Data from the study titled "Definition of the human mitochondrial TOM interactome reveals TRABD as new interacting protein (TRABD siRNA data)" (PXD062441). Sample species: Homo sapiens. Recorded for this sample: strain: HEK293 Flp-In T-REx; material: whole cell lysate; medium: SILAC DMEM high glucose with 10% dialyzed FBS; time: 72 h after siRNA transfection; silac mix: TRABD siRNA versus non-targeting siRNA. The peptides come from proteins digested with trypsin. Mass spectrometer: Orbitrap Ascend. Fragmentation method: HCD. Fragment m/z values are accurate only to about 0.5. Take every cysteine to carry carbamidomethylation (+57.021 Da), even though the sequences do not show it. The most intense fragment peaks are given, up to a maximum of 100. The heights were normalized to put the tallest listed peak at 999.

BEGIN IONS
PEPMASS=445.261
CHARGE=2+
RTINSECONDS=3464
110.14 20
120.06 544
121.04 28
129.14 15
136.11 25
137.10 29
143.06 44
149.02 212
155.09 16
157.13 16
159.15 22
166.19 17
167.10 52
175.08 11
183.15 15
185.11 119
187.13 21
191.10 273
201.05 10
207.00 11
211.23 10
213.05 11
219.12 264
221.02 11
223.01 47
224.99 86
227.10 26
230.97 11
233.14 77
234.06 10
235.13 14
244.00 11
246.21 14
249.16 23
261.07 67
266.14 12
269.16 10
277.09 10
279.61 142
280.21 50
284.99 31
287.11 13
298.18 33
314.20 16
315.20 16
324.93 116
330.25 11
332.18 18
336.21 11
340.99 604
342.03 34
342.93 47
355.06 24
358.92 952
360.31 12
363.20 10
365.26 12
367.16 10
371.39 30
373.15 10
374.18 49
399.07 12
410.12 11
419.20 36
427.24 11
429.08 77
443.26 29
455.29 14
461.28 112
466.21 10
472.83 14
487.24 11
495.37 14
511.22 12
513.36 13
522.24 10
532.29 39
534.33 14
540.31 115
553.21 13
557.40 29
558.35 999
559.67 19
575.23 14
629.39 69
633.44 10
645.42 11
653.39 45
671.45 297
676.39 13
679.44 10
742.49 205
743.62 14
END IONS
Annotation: 185.11 y1, 298.18 y2, 461.28 y3, 558.35 y4, 279.61 y4 2+, 671.45 y5, 742.49 y6, 219.12 b2, 167.10 y1-H2O, 280.21 y2-H2O, 443.26 y3-H2O, 540.31 y4-H2O, 653.39 y5-H2O, 191.10 a2, 136.11 imm Y, 743.62 y6 M+1
Candidate sequences:
- FALPYIR[Label:13C(6)15N(4)] (0.99)
Chemical formula: C38[13C]6H66N6[15N]4O9 | Matched intensity: 41% | Bonds covered: 6 of 6 | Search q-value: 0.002 | Protein: Uroporphyrinogen decarboxylase (UROD, P06132) | Protein's organism: Homo sapiens